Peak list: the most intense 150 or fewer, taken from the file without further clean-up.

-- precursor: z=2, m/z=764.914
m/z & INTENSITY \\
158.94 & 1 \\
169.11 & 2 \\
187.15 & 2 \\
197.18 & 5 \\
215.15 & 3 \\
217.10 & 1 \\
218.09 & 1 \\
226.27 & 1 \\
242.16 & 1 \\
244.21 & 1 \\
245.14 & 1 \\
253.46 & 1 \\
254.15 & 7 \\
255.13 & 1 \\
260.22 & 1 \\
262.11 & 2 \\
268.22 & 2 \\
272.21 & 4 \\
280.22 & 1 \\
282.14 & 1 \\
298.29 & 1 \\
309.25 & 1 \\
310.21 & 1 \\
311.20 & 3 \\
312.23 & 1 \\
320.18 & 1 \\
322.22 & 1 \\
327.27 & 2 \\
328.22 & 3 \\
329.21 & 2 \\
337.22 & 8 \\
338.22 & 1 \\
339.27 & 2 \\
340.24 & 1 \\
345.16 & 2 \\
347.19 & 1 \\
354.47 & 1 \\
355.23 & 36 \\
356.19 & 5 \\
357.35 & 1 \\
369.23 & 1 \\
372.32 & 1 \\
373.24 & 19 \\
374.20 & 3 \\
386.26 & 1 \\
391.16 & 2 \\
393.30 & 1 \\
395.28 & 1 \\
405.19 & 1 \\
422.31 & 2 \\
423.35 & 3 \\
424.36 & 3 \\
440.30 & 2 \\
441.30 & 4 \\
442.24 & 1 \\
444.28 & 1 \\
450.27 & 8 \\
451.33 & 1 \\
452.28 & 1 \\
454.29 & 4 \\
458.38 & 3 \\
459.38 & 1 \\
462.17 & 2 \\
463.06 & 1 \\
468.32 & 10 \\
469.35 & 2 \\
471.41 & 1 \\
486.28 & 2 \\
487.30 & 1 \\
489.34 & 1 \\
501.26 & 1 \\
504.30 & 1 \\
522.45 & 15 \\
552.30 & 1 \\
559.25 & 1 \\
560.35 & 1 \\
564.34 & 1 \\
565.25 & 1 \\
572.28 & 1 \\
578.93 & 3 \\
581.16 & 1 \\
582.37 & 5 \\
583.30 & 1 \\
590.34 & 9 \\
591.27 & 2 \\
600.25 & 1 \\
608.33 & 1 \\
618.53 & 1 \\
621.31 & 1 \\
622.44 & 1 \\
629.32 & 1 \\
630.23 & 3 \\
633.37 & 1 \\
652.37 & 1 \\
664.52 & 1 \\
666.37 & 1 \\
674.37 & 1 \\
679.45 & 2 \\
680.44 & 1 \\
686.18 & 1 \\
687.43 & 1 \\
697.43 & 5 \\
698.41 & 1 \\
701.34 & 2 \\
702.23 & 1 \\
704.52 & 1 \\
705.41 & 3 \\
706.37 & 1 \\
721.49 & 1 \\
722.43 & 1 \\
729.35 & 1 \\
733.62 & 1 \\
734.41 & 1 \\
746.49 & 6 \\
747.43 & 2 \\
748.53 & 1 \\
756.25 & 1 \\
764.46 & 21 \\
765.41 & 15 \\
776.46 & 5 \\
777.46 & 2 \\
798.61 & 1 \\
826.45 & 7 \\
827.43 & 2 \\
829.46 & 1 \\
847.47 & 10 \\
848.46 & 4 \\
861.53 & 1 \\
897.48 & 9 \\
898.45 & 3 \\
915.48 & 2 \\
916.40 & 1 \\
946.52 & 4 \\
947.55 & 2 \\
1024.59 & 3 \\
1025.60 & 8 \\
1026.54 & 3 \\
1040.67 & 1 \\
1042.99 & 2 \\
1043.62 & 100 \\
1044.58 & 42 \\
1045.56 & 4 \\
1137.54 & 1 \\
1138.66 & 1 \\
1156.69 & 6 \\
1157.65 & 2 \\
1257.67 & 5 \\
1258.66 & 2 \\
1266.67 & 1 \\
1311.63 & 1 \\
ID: GTITIPVAADKDEAK
Confidence: near certain, 99%
Monoisotopic mass: 1527.8144 Da
Explained intensity: 57%
Order not shown by the fragments: G1-I3, K11-K15
What each peak is: y5 = 590.34, y6 = 705.41, y7 = 776.46, y8 = 847.47, y8++ = 424.36, y9 = 946.52, y10 = 1043.62, y10++ = 522.45, y11 = 1156.69, y11++ = 578.93, y12 = 1257.67, b3 = 272.21, b4 = 373.24, b5 = 486.28, y10-H2O = 1025.60, b3-H2O = 254.15, b4-H2O = 355.23, b5-H2O = 468.32, a5 = 458.38, b4 isotope = 374.20, b5-H2O isotope = 469.35, b5 isotope = 487.30, y5 isotope = 591.27, y6 isotope = 706.37, y7 isotope = 777.46, y8 isotope = 848.46, y9 isotope = 947.55, y10 isotope = 1044.58, y11 isotope = 1157.65, y12 isotope = 1258.66

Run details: An anaerobic enrichment culture dominated by Acetobacterium wieringae (with a minor Comamonas sp.) was grown on H2/bicarbonate with or without isoprene to find proteins involved in isoprene reduction to methylbutene. Label-free comparative metaproteomics of replicate cultures from both conditions was combined with metagenome-assembled genomes. Pooled cell aggregates bead-beaten, 30 kDa filter washed, FASP with DTT/iodoacetamide and trypsin; nanoLC C18 30 min gradient, Orbitrap Fusion Lumos positive ESI data-dependent acquisition, label-free. Conditions of this sample: organism: enrichment culture (Acetobacterium wieringae and Comamonas sp.); material: cells; medium: H2/bicarbonate minimal medium; treatment: no isoprene; time: 10 days. Proteolysis: trypsin. Spectra were recorded on Orbitrap Fusion Lumos using HCD fragmentation. Fragments were measured at unit resolution, so match them within 0.5 m/z.